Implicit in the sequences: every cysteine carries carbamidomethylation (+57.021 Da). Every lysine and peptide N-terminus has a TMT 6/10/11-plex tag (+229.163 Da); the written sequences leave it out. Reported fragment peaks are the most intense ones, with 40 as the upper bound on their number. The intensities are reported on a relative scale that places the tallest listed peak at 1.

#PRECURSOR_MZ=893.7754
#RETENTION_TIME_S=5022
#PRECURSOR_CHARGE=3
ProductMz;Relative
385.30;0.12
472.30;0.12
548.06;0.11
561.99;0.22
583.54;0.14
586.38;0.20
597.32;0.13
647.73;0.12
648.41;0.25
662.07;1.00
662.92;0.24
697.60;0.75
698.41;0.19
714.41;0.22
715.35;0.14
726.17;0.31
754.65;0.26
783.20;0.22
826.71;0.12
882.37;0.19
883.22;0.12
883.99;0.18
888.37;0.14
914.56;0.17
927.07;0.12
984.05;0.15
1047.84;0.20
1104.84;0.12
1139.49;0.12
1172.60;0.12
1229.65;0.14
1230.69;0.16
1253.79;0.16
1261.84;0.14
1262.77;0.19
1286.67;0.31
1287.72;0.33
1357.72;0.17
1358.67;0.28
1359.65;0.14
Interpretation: RFPSTGSCAEAGGGSNSLQNSPIR 99%
PTMs: only the fixed ones
Formula: C107[13C]4H180N35[15N]O39S
Theoretical neutral mass: 2678.3034 Da
Error: +0.4 ppm
Bonds covered: 14 of 23
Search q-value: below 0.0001
Species: Homo sapiens
Observed mass: 2678.304 Da
Residues the ladder does not order: R1-C8, P22-R24
Assignments:
y3	385.30
y4	472.30
y5	586.38
y6	714.41
y8	914.56
y11	1172.60
y12	1229.65
y13	1286.67
y14	1357.72
b8^2	561.99
b9^2	597.32
b10^2	662.07
b11^2	697.60
b12^2	726.17
b13^2	754.65
b14^2	783.20
b15^2	826.71
b17^2	927.07
b19^2	1047.84
b20^2	1104.84

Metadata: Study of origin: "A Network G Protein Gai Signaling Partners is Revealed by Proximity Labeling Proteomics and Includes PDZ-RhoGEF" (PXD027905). The material is from Homo sapiens. Reduction with DTT, chloroacetamide alkylation, trypsin digestion, C18 desalting, TMT10plex labeling, pooled, high-pH reversed-phase fractionation into 8 fractions; nano-LC C18 50 cm, Orbitrap Fusion, multinotch SPS-MS3 quantitation. Proteolysis was carried out with trypsin. Recorded with CID fragmentation (instrument: Orbitrap Fusion). Fragment m/z values are accurate only to about 0.5.